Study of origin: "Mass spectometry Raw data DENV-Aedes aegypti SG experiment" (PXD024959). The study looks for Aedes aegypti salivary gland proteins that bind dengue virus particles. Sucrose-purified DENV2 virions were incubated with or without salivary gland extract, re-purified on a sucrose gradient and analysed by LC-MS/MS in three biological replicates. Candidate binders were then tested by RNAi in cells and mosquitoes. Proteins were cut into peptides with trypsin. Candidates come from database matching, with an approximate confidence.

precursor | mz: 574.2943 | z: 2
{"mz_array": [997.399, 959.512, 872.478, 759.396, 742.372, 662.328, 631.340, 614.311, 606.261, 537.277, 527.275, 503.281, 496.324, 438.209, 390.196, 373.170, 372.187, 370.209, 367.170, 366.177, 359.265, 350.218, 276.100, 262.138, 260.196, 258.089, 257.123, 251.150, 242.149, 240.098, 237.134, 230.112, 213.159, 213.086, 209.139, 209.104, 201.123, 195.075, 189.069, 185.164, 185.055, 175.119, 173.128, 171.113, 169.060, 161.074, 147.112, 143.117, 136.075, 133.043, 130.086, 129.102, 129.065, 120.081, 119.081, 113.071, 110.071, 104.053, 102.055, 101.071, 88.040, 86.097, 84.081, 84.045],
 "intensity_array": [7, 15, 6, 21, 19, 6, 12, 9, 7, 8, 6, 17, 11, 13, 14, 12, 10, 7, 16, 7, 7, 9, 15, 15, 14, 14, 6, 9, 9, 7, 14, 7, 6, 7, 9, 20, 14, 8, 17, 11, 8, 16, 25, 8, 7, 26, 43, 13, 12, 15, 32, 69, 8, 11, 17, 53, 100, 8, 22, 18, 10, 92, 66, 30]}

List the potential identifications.
GMSLQQIQDK
How sure: 99%

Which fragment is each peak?
84.045 = imm. Q-NH3, 84.081 = imm. K-NH3, 86.097 = imm. L/I, 88.040 = imm. D, 101.071 = imm. Q, 104.053 = imm. M, 129.102 = y1-H2O, 130.086 = y1-NH3, 147.112 = y1, 161.074 = a2, 189.069 = b2, 258.089 = b3-H2O, 262.138 = y2, 276.100 = b3, 370.209 = int(LQQ), 372.187 = y3-H2O, 373.170 = y3-NH3, 390.196 = y3, 503.281 = y4, 614.311 = y5-NH3, 631.340 = y5, 742.372 = y6-NH3, 759.396 = y6, 872.478 = y7, 959.512 = y8